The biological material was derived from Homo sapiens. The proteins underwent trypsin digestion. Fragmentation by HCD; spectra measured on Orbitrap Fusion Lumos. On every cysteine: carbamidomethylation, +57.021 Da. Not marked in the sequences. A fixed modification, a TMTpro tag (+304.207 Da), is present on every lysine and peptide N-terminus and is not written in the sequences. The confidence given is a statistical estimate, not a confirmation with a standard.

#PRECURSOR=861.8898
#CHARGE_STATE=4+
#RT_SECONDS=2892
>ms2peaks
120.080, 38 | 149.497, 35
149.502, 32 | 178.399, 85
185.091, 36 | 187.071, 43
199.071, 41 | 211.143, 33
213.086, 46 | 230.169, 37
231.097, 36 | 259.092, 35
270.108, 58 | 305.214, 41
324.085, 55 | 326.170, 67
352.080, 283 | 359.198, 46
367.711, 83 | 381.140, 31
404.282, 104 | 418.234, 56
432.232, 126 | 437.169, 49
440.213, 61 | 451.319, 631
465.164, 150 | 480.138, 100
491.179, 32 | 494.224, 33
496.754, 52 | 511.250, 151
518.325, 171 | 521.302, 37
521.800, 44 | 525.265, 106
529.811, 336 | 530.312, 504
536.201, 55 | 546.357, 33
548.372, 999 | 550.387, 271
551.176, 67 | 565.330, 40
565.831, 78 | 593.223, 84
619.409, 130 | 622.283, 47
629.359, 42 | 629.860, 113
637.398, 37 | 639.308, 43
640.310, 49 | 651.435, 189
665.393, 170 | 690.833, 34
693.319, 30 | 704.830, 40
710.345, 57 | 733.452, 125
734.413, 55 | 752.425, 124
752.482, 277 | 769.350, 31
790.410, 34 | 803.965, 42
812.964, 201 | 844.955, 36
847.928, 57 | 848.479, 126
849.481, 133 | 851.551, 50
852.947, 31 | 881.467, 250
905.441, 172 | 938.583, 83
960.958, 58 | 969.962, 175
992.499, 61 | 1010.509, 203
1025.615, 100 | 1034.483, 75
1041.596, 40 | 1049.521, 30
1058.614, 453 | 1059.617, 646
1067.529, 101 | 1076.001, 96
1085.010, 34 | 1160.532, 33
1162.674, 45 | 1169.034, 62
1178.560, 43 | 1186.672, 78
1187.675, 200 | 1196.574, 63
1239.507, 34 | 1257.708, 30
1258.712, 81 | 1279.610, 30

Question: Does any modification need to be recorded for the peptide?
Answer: Yes, the peptide has phosphorylation on T9.

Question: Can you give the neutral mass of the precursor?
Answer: M = (m/z − 1.00728) × 4 = 3443.530 Da.

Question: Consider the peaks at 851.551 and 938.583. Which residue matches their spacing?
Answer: Taking the difference yields 87.032, in agreement with serine (S), residue mass 87.032.

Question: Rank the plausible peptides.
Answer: VNFSEEGET[Phospho]EEDDQDSSHSSVTTVK
Est. probability: 0.98
Runners-up: none

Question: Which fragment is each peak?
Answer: 451.32 y_1 | 550.39 y_2 | 651.44 y_3 | 752.48 y_4 | 851.55 y_5 | 938.58 y_6 | 1025.62 y_7 | 1162.67 y_8 | 790.41 y_12(2+) | 847.93 y_13(2+) | 905.44 y_14(2+) | 969.96 y_15(2+) | 1034.48 y_16(2+) | 404.28 b_1 | 518.33 b_2 | 665.39 b_3 | 752.43 b_4 | 881.47 b_5 | 1010.51 b_6 | 1067.53 b_7 | 1196.57 b_8 | 960.96 y_15-H2O(2+) | 1076.00 y_17-H3PO4(2+) | 1169.03 y_19-H3PO4(2+) | 734.41 b_4-H2O | 992.50 b_6-H2O | 1049.52 b_7-H2O | 1178.56 b_8-H2O | 1279.61 b_9-H3PO4 | 637.40 a_3 | 120.08 immonium F | 305.21 tag ion

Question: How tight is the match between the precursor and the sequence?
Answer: From the calculated m/z, 861.8919, an error of -2.5 ppm follows.